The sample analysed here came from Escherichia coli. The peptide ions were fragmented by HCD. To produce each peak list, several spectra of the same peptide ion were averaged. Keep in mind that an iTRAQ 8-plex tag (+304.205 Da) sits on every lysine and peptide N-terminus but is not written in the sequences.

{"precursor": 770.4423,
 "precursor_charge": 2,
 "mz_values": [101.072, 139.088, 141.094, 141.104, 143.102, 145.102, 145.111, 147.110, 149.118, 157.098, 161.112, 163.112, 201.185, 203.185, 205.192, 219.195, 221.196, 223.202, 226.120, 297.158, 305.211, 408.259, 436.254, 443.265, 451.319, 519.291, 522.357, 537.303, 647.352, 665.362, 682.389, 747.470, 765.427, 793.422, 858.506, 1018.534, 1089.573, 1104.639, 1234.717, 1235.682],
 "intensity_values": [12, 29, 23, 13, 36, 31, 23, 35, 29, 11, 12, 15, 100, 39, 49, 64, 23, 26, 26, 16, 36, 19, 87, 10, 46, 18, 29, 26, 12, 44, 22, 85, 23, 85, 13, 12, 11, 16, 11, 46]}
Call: MTQQPQAK (confidence 0.99)
Modified residues: only the fixed ones
Elemental formula: C52[13C]14H114N18[15N]2O19S
Calculated monoisotopic mass: 1538.8700 Da
Bonds covered: 6 of 7
Order taken from the database: P5-Q6
Identified fragments: [(101.072, "imm. Q"), (297.158, "int(PQA)"), (305.211, "whole tag"), (408.259, "a1"), (436.254, "b1"), (451.319, "y1"), (519.291, "b2-H2O"), (522.357, "y2"), (537.303, "b2"), (647.352, "b3-H2O"), (665.362, "b3"), (747.470, "y4"), (765.427, "a4"), (793.422, "b4"), (858.506, "y5-NH3"), (1018.534, "b6"), (1089.573, "b7"), (1104.639, "y7")]